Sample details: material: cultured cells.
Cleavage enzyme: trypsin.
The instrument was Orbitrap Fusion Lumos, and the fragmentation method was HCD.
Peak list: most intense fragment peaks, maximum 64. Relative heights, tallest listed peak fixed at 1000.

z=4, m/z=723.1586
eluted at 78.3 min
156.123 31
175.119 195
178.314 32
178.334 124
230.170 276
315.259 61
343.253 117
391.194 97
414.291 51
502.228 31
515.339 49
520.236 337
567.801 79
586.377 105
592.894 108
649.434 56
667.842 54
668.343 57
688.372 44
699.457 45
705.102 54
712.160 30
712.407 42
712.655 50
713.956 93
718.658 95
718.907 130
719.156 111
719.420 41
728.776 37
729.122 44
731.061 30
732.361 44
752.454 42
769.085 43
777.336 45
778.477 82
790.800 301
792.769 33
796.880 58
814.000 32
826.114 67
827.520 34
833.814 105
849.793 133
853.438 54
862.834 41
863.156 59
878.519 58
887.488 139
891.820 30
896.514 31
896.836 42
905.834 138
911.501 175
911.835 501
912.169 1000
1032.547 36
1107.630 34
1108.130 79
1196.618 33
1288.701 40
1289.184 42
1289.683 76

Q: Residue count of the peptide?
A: The peptide has 20 residues.

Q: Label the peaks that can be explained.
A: y1 +R at 175.119; y3 +SE at 391.194; y4 +E at 520.236; y7 +AAD at 777.336; y8 2+ +K(tmt) at 567.801; y10 2+ +AE at 667.842; y11 2+ +E at 732.361; y12 2+ +E at 796.880; y14 3+ +K(tmt)L at 688.372; y15 3+ +Q at 731.061; y18 3+ +TAL at 826.114; y19 3+ +A at 849.793; b1 +(tmt)-L at 343.253; b2 +A at 414.291; b3 +T at 515.339; b4 +A at 586.377; b5 +L at 699.457; b6 +Q at 827.520; b7 2+ +K(tmt) at 592.894; b8 2+ +L at 649.434; b9 2+ +E at 713.956; b10 2+ +E at 778.477; b11 2+ +A at 814.000; b12 2+ +E at 878.519; b13 3+ +K(tmt) at 705.102; b14 3+ +A at 728.776; b15 3+ +A at 752.454; b16 3+ +D at 790.800; b17 3+ +E at 833.814; b19 3+ +SE at 905.834; y4-H2O at 502.228; a1 at 315.259; precursor-H2O 4+ at 718.658; precursor-NH3 4+ at 718.907; whole tag at 230.170; y10 2+ isotope at 668.343; precursor-NH3 4+ isotope at 719.156

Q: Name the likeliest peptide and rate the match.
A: (tmt)-LATALQK(tmt)LEEAEK(tmt)AADESER
Est. probability: 99%

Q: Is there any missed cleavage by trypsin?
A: 2, located after K7 and K13.

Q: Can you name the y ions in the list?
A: y1, y3, y4, y7, y8, y10, y11, y12, y14, y15, y18 and y19.